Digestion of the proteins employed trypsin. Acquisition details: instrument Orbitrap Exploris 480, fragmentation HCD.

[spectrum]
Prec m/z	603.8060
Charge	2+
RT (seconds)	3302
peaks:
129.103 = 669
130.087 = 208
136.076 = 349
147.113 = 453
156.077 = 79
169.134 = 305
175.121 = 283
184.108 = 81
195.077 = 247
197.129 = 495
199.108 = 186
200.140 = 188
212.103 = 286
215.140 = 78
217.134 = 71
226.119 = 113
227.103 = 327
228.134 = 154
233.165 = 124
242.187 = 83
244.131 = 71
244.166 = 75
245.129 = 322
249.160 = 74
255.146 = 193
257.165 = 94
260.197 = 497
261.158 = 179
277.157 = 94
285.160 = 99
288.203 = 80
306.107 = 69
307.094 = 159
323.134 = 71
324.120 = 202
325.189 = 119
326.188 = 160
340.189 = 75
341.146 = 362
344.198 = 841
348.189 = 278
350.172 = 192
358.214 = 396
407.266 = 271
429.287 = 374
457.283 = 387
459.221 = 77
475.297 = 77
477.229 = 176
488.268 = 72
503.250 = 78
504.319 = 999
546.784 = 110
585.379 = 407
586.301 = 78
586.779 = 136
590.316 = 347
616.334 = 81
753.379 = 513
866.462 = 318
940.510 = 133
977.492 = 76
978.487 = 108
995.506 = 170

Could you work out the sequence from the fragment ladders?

Converting the precursor at m/z 603.8060 (2+) to neutral mass gives 1205.597 Da.

y ladder as read from the C-terminus, with water plus a proton (19.018) as the base:
y1 147.113: +128.095 = K
y2 261.158: +114.045 = N
y3 348.189: +87.031 = S
y4 477.229: +129.040 = E
y5 590.316: +113.087 = L/I
y6 753.379: +163.063 = Y
y7 866.462: +113.083 = L/I
y8 995.506: +129.044 = E
The gap from the last y ion to the whole peptide (MH+) is 211.10, which corresponds to maybe N + P; order not shown

b ladder from the N-terminus, baseline proton = 1.007:
b2 212.103: +211.096 = maybe N + P; order not shown
b3 341.146: +129.043 = E

Partial sequence: [211.096 Da]ELYLESNK. Leu and Ile weigh the same, so both are written L.

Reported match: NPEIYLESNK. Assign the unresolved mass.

- NP: calculated 211.096, observed 211.096
Calculated mass 1205.593 Da; observed 1205.597 Da.

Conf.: 0.99
Interpreted peaks: 129.103: y(1)-H2O; 130.087: y(1)-NH3; 136.076: imm. Y; 147.113: y(1); 184.108: a(2); 195.077: b(2)-NH3; 212.103: b(2); 244.131: y(2)-NH3; 261.158: y(2); 323.134: b(3)-H2O; 324.120: b(3)-NH3; 340.189: int PEI; 341.146: b(3); 348.189: y(3); 459.221: y(4)-H2O; 477.229: y(4); 503.250: int PEIY; 546.784: y(9)++; 590.316: y(5); 616.334: int PEIYL; 753.379: y(6); 866.462: y(7); 977.492: y(8)-H2O; 978.487: y(8)-NH3; 995.506: y(8)